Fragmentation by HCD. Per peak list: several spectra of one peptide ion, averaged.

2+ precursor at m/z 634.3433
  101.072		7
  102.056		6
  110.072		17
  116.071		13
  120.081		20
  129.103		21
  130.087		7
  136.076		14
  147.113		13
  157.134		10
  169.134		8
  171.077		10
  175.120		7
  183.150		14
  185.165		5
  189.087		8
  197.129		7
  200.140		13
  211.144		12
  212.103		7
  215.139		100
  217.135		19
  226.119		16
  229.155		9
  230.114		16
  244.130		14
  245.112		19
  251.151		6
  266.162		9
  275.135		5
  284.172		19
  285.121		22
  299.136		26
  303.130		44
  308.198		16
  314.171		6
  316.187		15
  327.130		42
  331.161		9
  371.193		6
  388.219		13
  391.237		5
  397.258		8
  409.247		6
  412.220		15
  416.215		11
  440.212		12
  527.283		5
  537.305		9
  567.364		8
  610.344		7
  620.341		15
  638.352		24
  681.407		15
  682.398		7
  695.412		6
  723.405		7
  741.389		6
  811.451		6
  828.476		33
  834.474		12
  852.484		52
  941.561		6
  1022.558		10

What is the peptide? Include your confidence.
E[Glu->pyro-Glu]SGAIFNGIIHK
Posterior probability: 0.99

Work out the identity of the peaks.
327.130 b4+, 828.476 y7+, 299.136 a4+, 129.103 y1-H2O+, 120.081 F immonium, 284.172 y2+, 110.072 H immonium, 412.220 a5+, 681.407 y6+, 147.113 y1+, 440.212 b5+, 171.077 a2+, 266.162 y2-H2O+, 397.258 y3+, 567.364 y5+, 130.087 y1-NH3+, 941.561 y8+, 811.451 y7-NH3+

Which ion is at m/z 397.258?
What appears at m/z 397.258 is y3+, namely the last 3 residues (IHK), charge 1+.

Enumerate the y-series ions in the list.
y1, y2, y3, y5, y6, y7 and y8.

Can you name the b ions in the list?
b4 and b5.